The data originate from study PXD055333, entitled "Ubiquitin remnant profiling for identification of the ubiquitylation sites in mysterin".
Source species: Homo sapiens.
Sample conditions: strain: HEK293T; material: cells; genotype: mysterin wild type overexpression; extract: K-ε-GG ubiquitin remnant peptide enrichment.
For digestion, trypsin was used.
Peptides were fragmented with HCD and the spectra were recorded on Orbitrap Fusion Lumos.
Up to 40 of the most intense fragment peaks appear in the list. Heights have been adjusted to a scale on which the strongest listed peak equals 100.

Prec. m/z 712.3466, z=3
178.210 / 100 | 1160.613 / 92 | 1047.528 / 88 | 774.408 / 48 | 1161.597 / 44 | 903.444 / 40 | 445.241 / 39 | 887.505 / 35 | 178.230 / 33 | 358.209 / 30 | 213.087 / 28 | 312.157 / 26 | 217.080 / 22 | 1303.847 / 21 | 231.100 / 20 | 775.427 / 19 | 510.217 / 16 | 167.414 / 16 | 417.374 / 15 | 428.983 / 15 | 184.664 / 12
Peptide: ETVSEESNVLC[Carbamidomethyl]LSK[GG]SPNK, 90%
Elemental formula: C87H147N25O35S | Explained intensity: 62% | Bonds covered: 8 of 17 | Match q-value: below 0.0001 | Protein: Elongation factor 2 (EEF2, P13639) | Protein positions: 581-598 | Taxon: Homo sapiens | Observed mass: 2134.018 Da | Order not fixed by the main ion series: E1-T2, S4-V9, S13-K14, P16-K18
Assignments:
ion	m/z
b2-H2O	213.087
internal SE	217.080
b2	231.100
b3-H2O	312.157
y3	358.209
y4	445.241
y6	774.408
y7	887.505
y15^2	903.444
y8	1047.528
y9	1160.613